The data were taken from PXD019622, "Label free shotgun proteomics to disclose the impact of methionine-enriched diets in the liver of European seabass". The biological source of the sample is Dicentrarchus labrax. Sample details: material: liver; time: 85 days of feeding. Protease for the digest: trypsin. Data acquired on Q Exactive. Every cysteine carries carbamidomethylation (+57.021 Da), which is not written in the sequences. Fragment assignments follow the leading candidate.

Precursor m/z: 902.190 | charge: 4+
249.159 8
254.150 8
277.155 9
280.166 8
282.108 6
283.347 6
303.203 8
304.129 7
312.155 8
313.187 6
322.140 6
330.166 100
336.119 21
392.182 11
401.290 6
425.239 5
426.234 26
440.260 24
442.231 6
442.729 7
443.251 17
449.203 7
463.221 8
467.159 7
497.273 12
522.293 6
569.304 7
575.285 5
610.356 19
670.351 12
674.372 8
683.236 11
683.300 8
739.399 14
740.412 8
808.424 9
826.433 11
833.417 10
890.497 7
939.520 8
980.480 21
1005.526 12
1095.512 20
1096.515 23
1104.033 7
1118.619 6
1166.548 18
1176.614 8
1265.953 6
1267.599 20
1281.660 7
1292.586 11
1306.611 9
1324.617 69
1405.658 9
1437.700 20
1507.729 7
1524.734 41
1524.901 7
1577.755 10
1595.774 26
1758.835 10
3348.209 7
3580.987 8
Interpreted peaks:
303.203 → y3 +GVK
440.260 → y4 +H
569.304 → y5 +E
670.351 → y6 +T
833.417 → y7 +Y
980.480 → y8 +F
1095.512 → y9 +D
1166.548 → y10 +A
1267.599 → y11 +T
1324.617 → y12 +G
1437.700 → y13 +L
1524.734 → y14 +S
1595.774 → y15 +A
1758.835 → y16 +Y
330.166 → b3 +SEL
443.251 → b4 +L
740.412 → b7 +PTV
939.520 → b9 +QA
1306.611 → y12-H2O
1577.755 → y15-H2O
312.155 → b3-H2O
425.239 → b4-H2O
522.293 → b5-H2O
249.159 → int LY-CO
277.155 → int LY
304.129 → int YAS-H2O
313.187 → int QAL
322.140 → int YAS
336.119 → int GYD
392.182 → int YDL
426.234 → int PTVQ
442.231 → int QALE
449.203 → int GYDL
463.221 → int DLYA
467.159 → int MGYD
497.273 → int PTVQA
610.356 → int PTVQAL
1096.515 → y9 iso1
Ranked matches:
- SELLPTVQALESMGYDLYASLGTADFYTEHGVK (very high, 99%)
Modified residues: none; Chemical formula: C162H245N37O54S; Explained intensity: 76%; Bond coverage: 18 of 32; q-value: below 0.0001; Organism: Dicentrarchus labrax; Observed mass: 3604.731 Da